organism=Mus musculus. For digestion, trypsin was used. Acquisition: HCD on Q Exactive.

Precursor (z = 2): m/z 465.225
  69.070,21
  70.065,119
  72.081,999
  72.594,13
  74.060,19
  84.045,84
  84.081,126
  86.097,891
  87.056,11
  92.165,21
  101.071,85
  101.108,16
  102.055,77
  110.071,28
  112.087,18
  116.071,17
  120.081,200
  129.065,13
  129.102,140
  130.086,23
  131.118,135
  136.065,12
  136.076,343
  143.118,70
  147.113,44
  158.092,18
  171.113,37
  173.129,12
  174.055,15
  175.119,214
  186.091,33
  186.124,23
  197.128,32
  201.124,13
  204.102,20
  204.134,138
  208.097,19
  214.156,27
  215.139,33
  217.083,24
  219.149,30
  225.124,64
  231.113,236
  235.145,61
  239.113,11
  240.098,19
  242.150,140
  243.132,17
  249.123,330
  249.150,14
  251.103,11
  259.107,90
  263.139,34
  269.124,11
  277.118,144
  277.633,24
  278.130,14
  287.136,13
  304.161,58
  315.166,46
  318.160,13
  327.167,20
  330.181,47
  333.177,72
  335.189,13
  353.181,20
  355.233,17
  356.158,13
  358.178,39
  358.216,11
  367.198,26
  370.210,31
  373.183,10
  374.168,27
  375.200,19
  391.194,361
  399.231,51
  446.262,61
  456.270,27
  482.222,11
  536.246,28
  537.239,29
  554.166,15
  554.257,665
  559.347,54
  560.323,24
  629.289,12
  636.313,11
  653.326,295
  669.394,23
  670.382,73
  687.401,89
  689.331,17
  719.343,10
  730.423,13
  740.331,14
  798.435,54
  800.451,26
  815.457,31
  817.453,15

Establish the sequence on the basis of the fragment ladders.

Precursor (2+) at m/z 465.225: neutral mass 928.435 Da.

y series read C-terminus first; origin at water plus a proton (19.018):
y1 175.119: +156.101 = R
y2 304.161: +129.042 = E
y3 391.194: +87.033 = S
y4 554.257: +163.063 = Y
y5 653.326: +99.069 = V
Spacing between the final y ion and MH+: 276.12 = a mass that would fit E + F

From these steps alone: <276.12>VYSER.

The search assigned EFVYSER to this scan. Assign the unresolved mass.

- EF: calculated 276.111, observed 276.12
The whole peptide comes to 928.429 Da, against 928.435 measured.

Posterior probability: 99%
Explained peaks: 72.081 = V immonium, 84.045 = E-H2O immonium, 102.055 = a1, 112.087 = R-NH3 immonium, 120.081 = F immonium, 136.076 = Y immonium, 158.092 = y1-NH3, 175.119 = y1, 217.083 = SE internal, 235.145 = VY-CO internal, 249.123 = a2, 251.103 = YS internal, 259.107 = b2-H2O, 263.139 = VY internal, 277.118 = b2, 277.633 = y4 2+, 287.136 = y2-NH3, 304.161 = y2, 318.160 = y5-H2O 2+, 327.167 = y5 2+, 358.178 = b3-H2O, 373.183 = y3-H2O, 374.168 = y3-NH3, 391.194 = y3, 536.246 = y4-H2O, 554.257 = y4, 653.326 = y5